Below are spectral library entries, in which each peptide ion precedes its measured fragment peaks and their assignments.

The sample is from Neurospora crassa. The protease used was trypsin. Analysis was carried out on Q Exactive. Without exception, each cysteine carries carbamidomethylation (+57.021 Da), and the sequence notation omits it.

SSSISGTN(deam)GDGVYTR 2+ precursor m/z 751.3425
110.072|113
129.066|73
129.102|582
129.111|63
136.075|115 "immonium Y"
147.075|71 "a2"
147.113|129
155.118|93
157.061|106 "b2-H2O"
173.128|427 "int. SI-CO"
175.071|131 "b2"
175.119|352 "y1"
199.180|112
201.123|348 "int. SI"
215.118|62
226.082|548
244.092|999 "b3-H2O"
248.161|251
252.134|72
262.104|81 "b3"
270.145|61 "int. SSI-H2O"
288.156|66 "int. SSI"
314.170|64
329.182|129
357.173|114 "b4-H2O"
439.229|266 "y3"
497.765|128
498.258|91
526.248|256
595.320|907 "y5"
733.382|73
767.368|962 "y7"
864.395|73
882.394|733 "y8"
983.436|135 "y9"
1040.471|533 "y10"
1109.476|135 "y11-H2O"
1127.498|974 "y11"
1127.735|101
1128.477|351
1267.637|97
Assignment confidence: 99%

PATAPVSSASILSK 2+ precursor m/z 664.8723
110.072|637
115.087|139
120.081|274
129.102|293 "y1-H2O"
130.086|88 "y1-NH3"
133.043|78
136.076|86
141.102|443 "a2"
147.113|230 "y1"
157.097|76
158.092|74
166.061|986
169.097|575 "b2"
169.134|136
173.092|77
175.119|382
178.134|135
197.128|132
198.124|85
215.139|253
223.156|286
226.118|389
229.093|75
234.123|545
234.145|148 "y2"
243.134|318
244.133|77
251.150|872
252.132|341 "b3-H2O"
270.145|556 "b3"
276.134|369
278.153|248
295.176|123
297.157|114
313.187|89 "a4"
314.173|122
323.171|285 "b4-H2O"
327.166|137
341.181|188 "b4"
347.228|117 "y3"
361.223|160
389.219|151
391.239|105
395.202|239
442.228|90 "int. PVSSA"
459.304|165
511.251|93
529.260|105 "int. PVSSAS"
547.349|105 "y5"
598.815|101
624.336|119 "b7"
637.332|125
792.445|255 "y8"
843.396|141
851.460|243
881.435|84
882.436|126
883.423|74
980.509|80
988.568|451 "y10"
1041.480|75
1059.584|130
1076.572|999
1084.509|97
Assignment confidence: 99%